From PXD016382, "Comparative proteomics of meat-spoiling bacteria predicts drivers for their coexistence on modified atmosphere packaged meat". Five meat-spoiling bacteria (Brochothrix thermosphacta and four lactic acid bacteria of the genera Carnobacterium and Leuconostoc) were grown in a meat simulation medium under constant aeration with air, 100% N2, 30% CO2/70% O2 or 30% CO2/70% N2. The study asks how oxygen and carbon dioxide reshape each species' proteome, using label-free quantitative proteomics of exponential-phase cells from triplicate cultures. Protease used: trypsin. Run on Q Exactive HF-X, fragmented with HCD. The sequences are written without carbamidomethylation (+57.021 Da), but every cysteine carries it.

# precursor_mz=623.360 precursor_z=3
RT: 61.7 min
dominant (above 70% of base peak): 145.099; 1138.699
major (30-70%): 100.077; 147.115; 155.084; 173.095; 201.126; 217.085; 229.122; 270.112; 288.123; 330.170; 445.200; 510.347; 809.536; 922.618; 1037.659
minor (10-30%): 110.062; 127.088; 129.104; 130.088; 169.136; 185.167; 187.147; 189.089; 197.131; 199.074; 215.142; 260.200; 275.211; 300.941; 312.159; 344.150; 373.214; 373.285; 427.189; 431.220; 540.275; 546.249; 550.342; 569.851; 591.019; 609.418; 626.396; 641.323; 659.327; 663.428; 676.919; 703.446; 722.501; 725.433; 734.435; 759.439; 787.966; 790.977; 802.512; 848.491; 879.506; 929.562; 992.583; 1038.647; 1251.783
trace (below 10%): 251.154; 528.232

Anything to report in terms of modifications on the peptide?
No, there is none to report.

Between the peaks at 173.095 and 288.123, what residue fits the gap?
The match is aspartate (D): gap 115.028, residue mass 115.027.

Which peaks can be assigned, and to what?
- a2, 145.099
- y10, 1138.699
- b2, 173.095
- y7, 809.536
- internal LS, 201.126
- b3-H2O, 270.112
- y4, 510.347
- b3, 288.123
- y9, 1037.659
- internal TD, 217.085
- y1, 147.115
- b2-H2O, 155.084
- internal TDLD, 445.200
- y8, 922.618
- internal TDL, 330.170
- internal DL, 229.122
- y5, 609.418
- internal TDL-H2O, 312.159
- y3++, 187.147
- y6, 722.501
- internal DLD, 344.150
- y13++, 734.435
- internal TL, 215.142
- y3, 373.285
- y2, 260.200
- y10++, 569.851
- y15++, 848.491
- internal TL-H2O, 197.131
- internal TD-CO, 189.089
- y1-NH3, 130.088
- y1-H2O, 129.104
- y11, 1251.783
- y11++, 626.396
- y12++, 676.919
- internal TD-H2O, 199.074
- y14++, 790.977
- y13-H2O++, 725.433
- internal DTLT, 431.220
- internal HL, 251.154

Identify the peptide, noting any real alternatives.
#1 ATDLDTLTDLSLVHLIK, probability 99%

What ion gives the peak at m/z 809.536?
You are looking at y7 at m/z 809.536, which corresponds to the last 7 residues (SLVHLIK), charge 1+.

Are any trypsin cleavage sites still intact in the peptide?
There are none.